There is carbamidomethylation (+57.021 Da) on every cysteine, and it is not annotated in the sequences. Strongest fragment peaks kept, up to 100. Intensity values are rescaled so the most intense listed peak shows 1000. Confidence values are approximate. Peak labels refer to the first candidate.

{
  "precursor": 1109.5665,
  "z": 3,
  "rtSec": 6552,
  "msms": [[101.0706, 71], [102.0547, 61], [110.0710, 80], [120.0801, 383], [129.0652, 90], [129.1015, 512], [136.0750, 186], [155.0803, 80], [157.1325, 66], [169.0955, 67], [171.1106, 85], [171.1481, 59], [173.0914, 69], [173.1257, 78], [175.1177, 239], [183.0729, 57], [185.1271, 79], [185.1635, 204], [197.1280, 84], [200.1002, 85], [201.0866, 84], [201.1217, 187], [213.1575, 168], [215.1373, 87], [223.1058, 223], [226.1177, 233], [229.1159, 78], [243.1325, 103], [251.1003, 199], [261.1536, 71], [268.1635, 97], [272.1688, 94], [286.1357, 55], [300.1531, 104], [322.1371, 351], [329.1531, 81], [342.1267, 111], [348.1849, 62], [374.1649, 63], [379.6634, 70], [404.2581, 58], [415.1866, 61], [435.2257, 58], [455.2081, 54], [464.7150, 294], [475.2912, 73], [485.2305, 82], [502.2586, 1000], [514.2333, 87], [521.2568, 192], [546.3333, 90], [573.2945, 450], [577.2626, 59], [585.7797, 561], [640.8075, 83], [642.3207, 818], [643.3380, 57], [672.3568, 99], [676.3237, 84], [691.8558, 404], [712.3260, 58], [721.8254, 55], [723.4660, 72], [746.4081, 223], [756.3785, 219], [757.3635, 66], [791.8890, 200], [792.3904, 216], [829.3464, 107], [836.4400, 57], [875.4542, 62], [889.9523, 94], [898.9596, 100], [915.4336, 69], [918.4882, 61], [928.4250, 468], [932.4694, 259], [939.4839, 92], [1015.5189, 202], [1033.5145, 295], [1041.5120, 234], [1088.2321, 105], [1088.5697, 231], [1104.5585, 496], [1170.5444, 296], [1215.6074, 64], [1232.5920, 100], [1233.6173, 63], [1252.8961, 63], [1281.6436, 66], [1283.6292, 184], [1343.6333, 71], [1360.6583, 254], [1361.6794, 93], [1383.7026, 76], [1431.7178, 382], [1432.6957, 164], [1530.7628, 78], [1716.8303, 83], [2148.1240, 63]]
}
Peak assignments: y1 at 175.1177 | y3 at 404.2581 | y4 at 475.2912 | y5 at 546.3333 | y7 at 746.4081 | y8 at 875.4542 | y9 at 932.4694 | y10 at 1033.5145 | y11 at 1104.5585 | y12 at 1232.5920 | y13 at 1360.6583 | y14 at 1431.7178 | y15 at 1530.7628 | b3 at 329.1531 | b5 at 514.2333 | b7++ at 379.6634 | b8 at 829.3464 | b8++ at 415.1866 | b9 at 928.4250 | b9++ at 464.7150 | b10 at 1041.5120 | b10++ at 521.2568 | b11 at 1170.5444 | b11++ at 585.7797 | b12 at 1283.6292 | b12++ at 642.3207 | b13++ at 691.8558 | b14++ at 756.3785 | b15++ at 791.8890 | b17++ at 898.9596 | y9-NH3 at 915.4336 | y10-H2O at 1015.5189 | y12-NH3 at 1215.6074 | y13-NH3 at 1343.6333 | b11-NH3++ at 577.2626 | b17-H2O++ at 889.9523 | b18-H2O++ at 939.4839 | precursor-CH4SO+++ at 1088.2321 | AT-H2O internal at 155.0803 | AL-CO internal at 157.1325 | AP internal at 169.0955 | AV internal at 171.1106 | AT internal at 173.0914 | TV-CO internal at 173.1257 | AL internal at 185.1271 | VI-CO internal at 185.1635 | LT-H2O internal at 197.1280 | AQ internal at 200.1002 | EA internal at 201.0866 | TV internal at 201.1217 | VI internal at 213.1575 | LT internal at 215.1373 | VE internal at 229.1159 | IE internal at 243.1325 | VEA internal at 300.1531 | Imm-Q at 101.0706 | Imm-E at 102.0547 | b15++ M+1 at 792.3904 | precursor-CH4SO+++ M+1 at 1088.5697
Interpretation: RGDNAPM[Oxidation]AVIELVEALTVAQQATGEAEAATKR
Match probability: 0.99
Modified residues: oxidation on M7; Elemental formula: C139H236N42O50S; Monoisotopic mass: 3325.6936 Da; Precursor error: -4.8 ppm; Intensity explained: 63%; Cleavages seen: 24 of 31; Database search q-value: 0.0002; Precursor neutral mass: 3325.678 Da; Residues whose order the peaks leave open: R1-D3, N4-A5, P6-M7, L16-T17, A26-E27, T30-K31

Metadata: In terms of species, the sample is from Streptomyces coelicolor A3(2). YEME cultures treated with 0.25 µg/ml tetracycline for 2 h; 70S ribosomes purified by sucrose gradient, urea denatured, reduced, alkylated, trypsin digested, C18 cleaned; nanoLC C18 100 min gradient, Q Exactive HCD, label-free quantification in MaxQuant. The proteins were cleaved with trypsin. Spectra were recorded on Q Exactive using HCD fragmentation.